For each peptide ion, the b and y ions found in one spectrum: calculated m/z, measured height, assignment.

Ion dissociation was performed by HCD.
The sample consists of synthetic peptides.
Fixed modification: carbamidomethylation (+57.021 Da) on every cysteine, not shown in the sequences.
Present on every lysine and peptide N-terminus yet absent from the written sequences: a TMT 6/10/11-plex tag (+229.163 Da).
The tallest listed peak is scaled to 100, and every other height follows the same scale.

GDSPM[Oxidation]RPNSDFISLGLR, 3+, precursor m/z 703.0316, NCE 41
175.12 100 y1
287.19 11 b1
288.20 6 y2
345.22 14 y3
402.22 98 b2
458.31 11 y4
489.25 84 b3
545.34 29 y5
586.30 4 b4
609.83 3 y11²⁺
651.80 12 b10²⁺
658.42 17 y6
687.88 8 y12²⁺
725.34 7 b11²⁺
733.34 3 b5
781.88 1 b12²⁺
805.49 67 y7
825.39 4 b13²⁺
920.52 13 y8
1007.55 15 y9
1121.59 12 y10
1218.65 49 y11

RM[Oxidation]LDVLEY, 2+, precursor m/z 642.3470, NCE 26
182.08 10 y1
311.12 3 y2
381.21 40 b4²⁺
424.21 4 y3
430.75 14 b5²⁺
487.29 28 b6²⁺
551.81 100 b7²⁺
761.42 8 b4
860.49 6 b5
973.57 16 b6
1102.61 10 b7

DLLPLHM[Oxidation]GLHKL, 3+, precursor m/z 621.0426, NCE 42
313.71 12 y3²⁺
345.20 24 b1
370.26 1 y4²⁺
398.77 3 y5²⁺
458.28 44 b2
459.78 16 b6²⁺
472.28 3 y6²⁺
489.36 40 y2
533.30 4 b7²⁺
540.81 2 y7²⁺
561.81 4 b8²⁺
571.37 100 b3
626.42 32 y3
645.88 1 y9²⁺
668.42 24 b4
739.50 6 y4
781.50 55 b5
796.52 21 y5
918.56 3 b6
943.56 1 y6

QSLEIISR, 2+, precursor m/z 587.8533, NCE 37
175.12 49 y1
262.15 8 y2
358.23 22 b1
375.24 6 y3
445.26 15 b2
488.32 27 y4
558.34 18 b3
617.36 6 y5
687.39 100 b4
730.45 9 y6
800.47 57 b5
817.48 32 y7
913.56 15 b6

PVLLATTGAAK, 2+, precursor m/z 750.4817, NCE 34
327.22 3 b1
376.28 45 y1
426.29 85 b2
447.31 30 y2
518.35 15 y3
539.38 100 b3
575.37 43 y4
652.46 78 b4
676.42 39 y5
723.50 52 b5
777.47 53 y6
824.54 20 b6
848.50 67 y7
925.59 7 b7
961.59 39 y8
982.61 6 b8
1053.65 10 b9
1074.67 24 y9
1124.69 8 b10
1173.74 4 y10

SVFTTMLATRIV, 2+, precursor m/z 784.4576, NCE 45
231.17 9 y2
317.20 100 b1
387.27 9 y3
416.27 47 b2
488.32 10 y4
563.34 32 b3
664.39 26 b4
765.43 68 b5
896.47 50 b6
904.53 14 y8
1005.58 14 y9
1009.56 19 b7
1152.64 10 y10

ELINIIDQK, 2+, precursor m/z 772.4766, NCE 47
359.21 100 b1
376.28 22 y1
472.30 70 b2
504.33 31 y2
585.38 32 b3
619.36 10 y3
699.42 46 b4
732.45 8 y4
812.51 7 b5
959.57 4 y6
1040.62 3 b7

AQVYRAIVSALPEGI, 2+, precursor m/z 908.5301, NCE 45
132.10 27 y1
189.12 18 y2
301.21 53 b1
318.17 10 y3
415.22 39 y4
429.27 89 b2
516.31 26 b7²⁺
528.33 100 b3
565.85 24 b8²⁺
609.36 85 b9²⁺
644.88 40 b10²⁺
691.40 45 b4
701.42 5 b11²⁺
847.50 18 b5
918.54 6 b6
1031.62 8 b7
1130.69 6 b8
1217.72 21 b9
1288.76 13 b10

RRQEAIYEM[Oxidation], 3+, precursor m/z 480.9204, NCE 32
166.05 39 y1
271.69 2 b2²⁺
295.10 3 y2
335.72 2 b3²⁺
400.24 12 b4²⁺
435.76 24 b5²⁺
492.30 58 b6²⁺
573.83 70 b7²⁺
638.35 100 b8²⁺
870.51 1 b5
983.59 2 b6

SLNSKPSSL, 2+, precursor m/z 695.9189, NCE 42
132.10 2 y1
219.13 9 y2
306.17 6 y3
317.20 100 b1
403.22 31 y4
430.29 50 b2
494.81 83 b5²⁺
543.34 8 b6²⁺
544.33 69 b3
586.86 20 b7²⁺
630.37 37 b8²⁺
631.36 53 b4
760.48 28 y5
847.51 19 y6
961.55 19 y7
988.62 6 b5
1074.64 13 y8

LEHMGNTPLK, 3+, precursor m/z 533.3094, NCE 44
293.71 7 y3²⁺
305.18 42 b3²⁺
343.25 19 b1
370.70 5 b4²⁺
376.28 59 y1
399.21 12 b5²⁺
456.23 8 b6²⁺
472.30 100 b2
489.36 38 y2
586.41 53 y3
609.36 58 b3
687.46 5 y4
740.40 5 b4
797.42 3 b5
801.50 1 y5
858.52 2 y6
911.46 4 b6
989.57 1 y7

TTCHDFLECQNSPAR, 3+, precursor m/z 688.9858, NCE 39
172.11 1 y3²⁺
175.12 11 y1
331.22 5 b1
343.21 7 y3
365.18 10 b4²⁺
422.69 100 b5²⁺
430.24 7 y4
432.27 7 b2
496.23 17 b6²⁺
544.28 7 y5
552.77 2 b7²⁺
592.30 23 b3
617.29 3 b8²⁺
672.34 6 y6
729.36 2 b4
832.37 11 y7
844.38 5 b5
961.42 12 y8
1074.50 7 y9
1221.57 6 y10
1336.59 2 y11